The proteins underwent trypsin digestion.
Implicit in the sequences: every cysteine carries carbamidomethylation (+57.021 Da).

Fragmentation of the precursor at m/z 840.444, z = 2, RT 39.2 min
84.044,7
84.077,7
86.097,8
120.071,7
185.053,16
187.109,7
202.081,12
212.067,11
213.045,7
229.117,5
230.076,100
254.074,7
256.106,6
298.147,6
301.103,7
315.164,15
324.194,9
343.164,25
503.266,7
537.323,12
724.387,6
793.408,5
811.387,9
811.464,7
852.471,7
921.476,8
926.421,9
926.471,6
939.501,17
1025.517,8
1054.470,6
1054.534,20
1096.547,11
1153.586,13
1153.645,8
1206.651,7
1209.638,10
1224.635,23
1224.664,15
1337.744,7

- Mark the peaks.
  - y4, 537.323
- y7, 852.471
- y8, 939.501
- y9, 1054.534
- y10, 1153.586
- y11, 1224.635
- y12, 1337.744
- b2, 230.076
- b3, 343.164
- y8-H2O, 921.476
- y11-H2O, 1206.651
- b2-H2O, 212.067
- b8-NH3, 811.387
- a2, 202.081
- a3, 315.164
- int(SV), 187.109
- int(VE), 229.117
- imm E-H2O, 84.044
- imm L/I, 86.097

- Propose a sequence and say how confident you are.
  DNLIAVDSSVESFRK (99%)

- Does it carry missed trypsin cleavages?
  n = 1; after R14.

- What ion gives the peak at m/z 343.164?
  Assignment for m/z 343.164: b3, i.e. the first 3 residues (DNL), charge 1+.

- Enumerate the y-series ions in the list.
  y4, y7, y8, y9, y10, y11 and y12.

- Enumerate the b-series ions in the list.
  b2 and b3.